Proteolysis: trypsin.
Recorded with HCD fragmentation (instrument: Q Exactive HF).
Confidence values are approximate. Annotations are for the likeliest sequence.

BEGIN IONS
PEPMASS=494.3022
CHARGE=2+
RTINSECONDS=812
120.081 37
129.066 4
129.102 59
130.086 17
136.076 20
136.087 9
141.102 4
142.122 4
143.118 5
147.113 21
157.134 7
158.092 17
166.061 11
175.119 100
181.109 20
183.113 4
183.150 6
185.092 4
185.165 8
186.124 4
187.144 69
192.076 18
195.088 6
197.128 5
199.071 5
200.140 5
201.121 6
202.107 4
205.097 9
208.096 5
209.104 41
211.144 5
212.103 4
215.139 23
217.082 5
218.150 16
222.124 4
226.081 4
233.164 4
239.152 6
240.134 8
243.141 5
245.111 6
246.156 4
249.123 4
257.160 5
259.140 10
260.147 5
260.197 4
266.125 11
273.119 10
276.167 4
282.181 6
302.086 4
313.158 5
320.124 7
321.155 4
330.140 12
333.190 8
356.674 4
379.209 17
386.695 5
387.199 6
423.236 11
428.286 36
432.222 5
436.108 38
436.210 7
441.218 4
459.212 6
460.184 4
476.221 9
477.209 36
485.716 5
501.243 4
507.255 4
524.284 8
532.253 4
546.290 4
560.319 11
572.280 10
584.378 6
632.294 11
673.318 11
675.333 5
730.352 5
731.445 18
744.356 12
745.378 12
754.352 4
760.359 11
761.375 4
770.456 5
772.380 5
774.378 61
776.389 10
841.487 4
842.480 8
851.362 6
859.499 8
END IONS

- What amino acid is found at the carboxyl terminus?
  K = lysine.

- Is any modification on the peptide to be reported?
  Negative.

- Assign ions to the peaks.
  {"147.113": "y1", "218.150": "y2", "428.286": "y4", "584.378": "y6", "731.445": "y7", "859.499": "y8", "257.160": "b2", "560.319": "b5", "770.456": "b7", "841.487": "b8", "129.102": "y1-H2O", "130.086": "y1-NH3", "200.140": "y2-H2O", "201.121": "y2-NH3", "842.480": "y8-NH3", "239.152": "b2-H2O", "240.134": "b2-NH3", "387.199": "b3-NH3", "222.124": "b4-H2O 2+", "120.081": "imm F"}

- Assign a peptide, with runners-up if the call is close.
  KQFGVPLAK
How sure: 99%